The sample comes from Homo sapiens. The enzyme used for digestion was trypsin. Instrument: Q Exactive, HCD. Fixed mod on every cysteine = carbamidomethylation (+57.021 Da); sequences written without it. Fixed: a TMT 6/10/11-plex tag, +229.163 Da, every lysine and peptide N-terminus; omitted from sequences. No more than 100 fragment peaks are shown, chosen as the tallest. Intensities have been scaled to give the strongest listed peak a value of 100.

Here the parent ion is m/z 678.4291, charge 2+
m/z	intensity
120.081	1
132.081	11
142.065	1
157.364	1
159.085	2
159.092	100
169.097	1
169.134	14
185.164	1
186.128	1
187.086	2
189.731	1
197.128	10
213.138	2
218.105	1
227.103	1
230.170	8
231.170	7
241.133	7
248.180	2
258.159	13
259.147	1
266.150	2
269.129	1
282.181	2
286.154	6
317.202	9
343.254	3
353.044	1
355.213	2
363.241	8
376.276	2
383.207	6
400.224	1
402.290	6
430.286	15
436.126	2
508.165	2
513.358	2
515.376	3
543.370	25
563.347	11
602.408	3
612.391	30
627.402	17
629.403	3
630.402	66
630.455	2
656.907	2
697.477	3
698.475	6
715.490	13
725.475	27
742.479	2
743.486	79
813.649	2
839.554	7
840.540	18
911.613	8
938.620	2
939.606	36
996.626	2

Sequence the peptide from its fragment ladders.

In neutral form, the 2+ precursor at m/z 678.4291 has a mass of 1354.844 Da.

b ladder, starting at 1.007 for a proton, read from the N-terminus:
b1 317.202: +316.195 = S with the terminal +229.16
b2 430.286: +113.084 = L/I
b3 543.370: +113.084 = L/I
b4 630.402: +87.032 = S
b5 743.486: +113.084 = L/I
b6 840.540: +97.054 = P
b7 939.606: +99.066 = V
Remaining mass between the last b ion and MH+ - H2O: 398.23 = a gap that this step does not resolve

The steps fix SLLSLPV{398.23}, where a mass stands for residues that they leave open. Each L may be isoleucine.

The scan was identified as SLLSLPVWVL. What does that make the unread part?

398.23: WVL, 398.232 by calculation
Total: 1354.843 Da calculated, 1354.844 Da from the precursor.

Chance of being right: 99%
Fragment assignments:
159.092: imm W
169.134: int. PV-CO
197.128: int. PV
230.170: intact tag
231.170: y2
258.159: int. VW-CO
286.154: int. VW
317.202: b1
383.207: int. PVW
402.290: a2
430.286: b2
515.376: a3
543.370: b3
602.408: a4
612.391: b4-H2O
630.402: b4
715.490: a5
725.475: b5-H2O
743.486: b5
840.540: b6
911.613: a7
939.606: b7